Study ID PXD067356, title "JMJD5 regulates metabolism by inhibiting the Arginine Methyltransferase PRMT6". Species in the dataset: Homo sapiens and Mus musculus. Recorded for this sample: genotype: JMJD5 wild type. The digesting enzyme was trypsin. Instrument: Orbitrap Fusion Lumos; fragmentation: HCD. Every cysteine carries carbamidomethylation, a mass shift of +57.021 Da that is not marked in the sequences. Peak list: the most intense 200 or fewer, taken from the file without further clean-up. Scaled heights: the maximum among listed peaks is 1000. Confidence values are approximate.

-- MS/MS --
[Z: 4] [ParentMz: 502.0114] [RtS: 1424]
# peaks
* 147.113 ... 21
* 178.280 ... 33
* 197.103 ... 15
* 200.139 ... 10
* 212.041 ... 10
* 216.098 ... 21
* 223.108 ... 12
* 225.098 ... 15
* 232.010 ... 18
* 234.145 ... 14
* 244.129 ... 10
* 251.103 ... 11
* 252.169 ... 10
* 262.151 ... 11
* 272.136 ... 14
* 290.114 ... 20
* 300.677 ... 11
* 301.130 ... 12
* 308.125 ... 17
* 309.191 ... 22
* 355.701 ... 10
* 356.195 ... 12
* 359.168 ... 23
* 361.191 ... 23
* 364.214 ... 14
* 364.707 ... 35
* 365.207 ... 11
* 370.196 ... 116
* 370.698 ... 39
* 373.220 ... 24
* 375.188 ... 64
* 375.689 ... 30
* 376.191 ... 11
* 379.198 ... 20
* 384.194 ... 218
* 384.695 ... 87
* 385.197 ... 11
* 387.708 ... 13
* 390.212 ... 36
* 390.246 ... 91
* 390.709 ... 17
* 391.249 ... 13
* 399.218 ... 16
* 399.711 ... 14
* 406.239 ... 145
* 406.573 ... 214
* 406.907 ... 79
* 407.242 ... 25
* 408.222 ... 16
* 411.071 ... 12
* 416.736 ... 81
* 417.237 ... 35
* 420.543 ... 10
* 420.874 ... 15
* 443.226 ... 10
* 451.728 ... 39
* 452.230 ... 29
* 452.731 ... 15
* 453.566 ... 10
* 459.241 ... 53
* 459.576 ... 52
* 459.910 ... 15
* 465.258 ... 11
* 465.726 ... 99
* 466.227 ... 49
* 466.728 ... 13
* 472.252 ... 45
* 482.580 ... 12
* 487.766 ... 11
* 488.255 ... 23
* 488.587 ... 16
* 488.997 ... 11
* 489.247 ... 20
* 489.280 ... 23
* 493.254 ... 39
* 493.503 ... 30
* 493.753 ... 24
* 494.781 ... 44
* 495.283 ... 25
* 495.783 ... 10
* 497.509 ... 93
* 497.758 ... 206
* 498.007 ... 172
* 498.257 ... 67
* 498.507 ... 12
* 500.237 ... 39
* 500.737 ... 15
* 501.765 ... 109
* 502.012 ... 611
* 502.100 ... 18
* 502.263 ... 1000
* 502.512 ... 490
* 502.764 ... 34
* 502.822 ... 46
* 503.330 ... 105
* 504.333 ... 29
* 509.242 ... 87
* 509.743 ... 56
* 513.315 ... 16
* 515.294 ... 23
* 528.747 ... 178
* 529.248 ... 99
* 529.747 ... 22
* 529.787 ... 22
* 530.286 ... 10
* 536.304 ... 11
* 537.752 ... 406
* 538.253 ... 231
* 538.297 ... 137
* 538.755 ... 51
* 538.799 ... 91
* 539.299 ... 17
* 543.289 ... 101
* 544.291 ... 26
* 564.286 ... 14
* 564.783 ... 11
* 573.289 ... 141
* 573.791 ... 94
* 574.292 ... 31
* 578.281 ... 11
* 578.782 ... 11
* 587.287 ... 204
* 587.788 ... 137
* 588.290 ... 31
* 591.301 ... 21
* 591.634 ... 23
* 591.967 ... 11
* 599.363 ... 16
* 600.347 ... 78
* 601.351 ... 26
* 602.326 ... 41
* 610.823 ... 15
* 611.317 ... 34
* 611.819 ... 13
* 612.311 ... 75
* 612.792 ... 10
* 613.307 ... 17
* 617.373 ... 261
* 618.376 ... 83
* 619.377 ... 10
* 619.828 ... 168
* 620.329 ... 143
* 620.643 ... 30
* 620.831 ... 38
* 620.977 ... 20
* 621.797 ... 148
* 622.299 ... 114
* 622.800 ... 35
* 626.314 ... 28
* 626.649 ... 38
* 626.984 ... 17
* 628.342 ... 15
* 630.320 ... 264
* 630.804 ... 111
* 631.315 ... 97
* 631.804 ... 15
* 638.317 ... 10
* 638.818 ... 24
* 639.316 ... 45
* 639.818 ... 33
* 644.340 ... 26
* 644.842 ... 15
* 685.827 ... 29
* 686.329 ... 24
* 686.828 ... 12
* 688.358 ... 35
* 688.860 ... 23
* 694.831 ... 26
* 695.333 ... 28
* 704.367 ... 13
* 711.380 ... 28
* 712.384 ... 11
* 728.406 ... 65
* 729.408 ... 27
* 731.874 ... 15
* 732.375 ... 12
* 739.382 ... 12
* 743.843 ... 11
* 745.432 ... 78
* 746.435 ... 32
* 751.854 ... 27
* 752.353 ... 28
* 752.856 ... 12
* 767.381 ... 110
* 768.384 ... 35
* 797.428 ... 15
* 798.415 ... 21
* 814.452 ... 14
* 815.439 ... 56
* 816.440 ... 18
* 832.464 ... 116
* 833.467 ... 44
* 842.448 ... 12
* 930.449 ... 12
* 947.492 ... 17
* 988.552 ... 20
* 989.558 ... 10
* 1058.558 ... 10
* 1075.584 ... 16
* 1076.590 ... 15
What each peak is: 147.113 is y1 +K, 234.145 is y2 +S, 390.246 is y3 +R, 252.169 is y4(2+) +I, 617.373 is y5 +N, 309.191 is y5(2+), 745.432 is y6 +Q, 373.220 is y6(2+), 832.464 is y7 +S, 416.736 is y7(2+), 988.552 is y9 +GV, 494.781 is y9(2+), 1075.584 is y10 +S, 538.297 is y10(2+), 619.828 is y11(2+) +Y, 688.358 is y12(2+) +H, 459.241 is y12(3+), 731.874 is y13(2+) +S, 488.255 is y13(3+), 272.136 is b2 +RD, 359.168 is b3 +S, 472.252 is b4 +L, 543.289 is b5 +A, 630.320 is b6 +S, 767.381 is b7 +H, 384.194 is b7(2+), 930.449 is b8 +Y, 465.726 is b8(2+), 509.242 is b9(2+) +S, 537.752 is b10(2+) +G, 587.287 is b11(2+) +V, 630.804 is b12(2+) +S, 420.874 is b12(3+), 694.831 is b13(2+) +Q, 751.854 is b14(2+) +N, 591.301 is b16(3+) +IR, 599.363 is y5-H2O, 600.347 is y5-NH3, 300.677 is y5-NH3(2+), 728.406 is y6-NH3, 364.214 is y6-H2O(2+), 364.707 is y6-NH3(2+), 814.452 is y7-H2O, 815.439 is y7-NH3, 408.222 is y7-NH3(2+), 1058.558 is y10-NH3, 529.787 is y10-NH3(2+), 610.823 is y11-H2O(2+), 611.317 is y11-NH3(2+), 612.311 is b6-H2O, 375.188 is b7-H2O(2+), 500.237 is b9-H2O(2+), 528.747 is b10-H2O(2+), 578.281 is b11-H2O(2+), 621.797 is b12-H2O(2+), 685.827 is b13-H2O(2+), 515.294 is a5, 602.326 is a6, 739.382 is a7, 497.509 is parent-H2O(4+), 497.758 is parent-NH3(4+), 502.012 is parent(4+), 197.103 is int(SH-CO), 216.098 is int(SQ), 223.108 is int(YS-CO), 225.098 is int(SH), 244.129 is int(SGV), 251.103 is int(YS), 290.114 is int(YSG-H2O), 301.130 is int(HY), 308.125 is int(YSG), 356.195 is int(QNI), 443.226 is int(SQNI), 365.207 is y6-NH3(2+) 13C, 375.689 is b7-H2O(2+) 13C, 376.191 is b7-H2O(2+) 13C2, 384.695 is b7(2+) 13C, 385.197 is b7(2+) 13C2, 391.249 is y3 13C, 417.237 is y7(2+) 13C, 459.576 is y12(3+) 13C, 459.910 is y12(3+) 13C2, 466.227 is b8(2+) 13C, 466.728 is b8(2+) 13C2, 488.587 is y13(3+) 13C, 495.283 is y9(2+) 13C, 495.783 is y9(2+) 13C2, 498.007 is parent-NH3(4+) 13C, 498.257 is parent-NH3(4+) 13C2, 498.507 is parent-NH3(4+) 13C3, 500.737 is b9-H2O(2+) 13C, 502.263 is parent(4+) 13C, 502.512 is parent(4+) 13C2, 502.764 is parent(4+) 13C3, 509.743 is b9(2+) 13C, 529.248 is b10-H2O(2+) 13C, 529.747 is b10-H2O(2+) 13C2, 530.286 is y10-NH3(2+) 13C, 538.253 is b10(2+) 13C, 538.755 is b10(2+) 13C2, 538.799 is y10(2+) 13C, 539.299 is y10(2+) 13C2, 544.291 is b5 13C, 578.782 is b11-H2O(2+) 13C, 587.788 is b11(2+) 13C, 588.290 is b11(2+) 13C2, 591.634 is b16(3+) 13C, 591.967 is b16(3+) 13C2, 601.351 is y5-NH3 13C, 611.819 is y11-NH3(2+) 13C, 618.376 is y5 13C, 619.377 is y5 13C2, 620.329 is y11(2+) 13C, 620.831 is y11(2+) 13C2, 622.299 is b12-H2O(2+) 13C, 622.800 is b12-H2O(2+) 13C2, 686.329 is b13-H2O(2+) 13C, 686.828 is b13-H2O(2+) 13C2, 688.860 is y12(2+) 13C, 695.333 is b13(2+) 13C, 729.408 is y6-NH3 13C, 732.375 is y13(2+) 13C, 746.435 is y6 13C, 752.353 is b14(2+) 13C, 752.856 is b14(2+) 13C2, 768.384 is b7 13C, 816.440 is y7-NH3 13C, 833.467 is y7 13C, 989.558 is y9 13C, 1076.590 is y10 13C
Peptide call: RDSLASHYSGVSQNIRSK - 99%
Calculated mass: 2004.0137 Da | Cleavages seen: 16 of 17 | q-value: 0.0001 | Protein: 5'-3' DNA helicase ZGRF1 (ZGRF1, Q86YA3) | Position in protein: 235-252 | Measured neutral mass: 2004.016 Da | Residues whose order the peaks leave open: R1-D2